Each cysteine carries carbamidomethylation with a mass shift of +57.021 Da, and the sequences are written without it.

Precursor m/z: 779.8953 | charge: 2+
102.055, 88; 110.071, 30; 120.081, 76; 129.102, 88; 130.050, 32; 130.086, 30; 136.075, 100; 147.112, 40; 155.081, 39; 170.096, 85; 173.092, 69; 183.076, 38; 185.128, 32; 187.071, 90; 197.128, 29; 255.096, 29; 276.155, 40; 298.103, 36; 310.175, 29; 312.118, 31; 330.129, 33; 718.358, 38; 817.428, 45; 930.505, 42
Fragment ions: 147.112 y1 +K, 276.155 y2 +E, 718.358 y6, 817.428 y7 +V, 930.505 y8 +L, 330.129 b3 +EAE, 129.102 y1-H2O, 130.086 y1-NH3, 183.076 b2-H2O, 312.118 b3-H2O, 102.055 a1, 173.092 a2, 185.128 int(AL), 187.071 int(EG)
ID: EAEGELLVEEALEK (prob. 90%)
PTMs: none
Monoisotopic mass: 1557.7774 Da
Backbone bonds with an ion: 6 of 13
Taxon: Equus caballus
Precursor neutral mass: 1557.776 Da

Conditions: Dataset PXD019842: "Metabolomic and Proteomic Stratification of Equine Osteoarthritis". Source organism: Equus caballus. Sample conditions: material: synovial fluid; extract: ProteoMiner depleted. Proteolysis was carried out with trypsin. Instrument for these spectra: Q Exactive.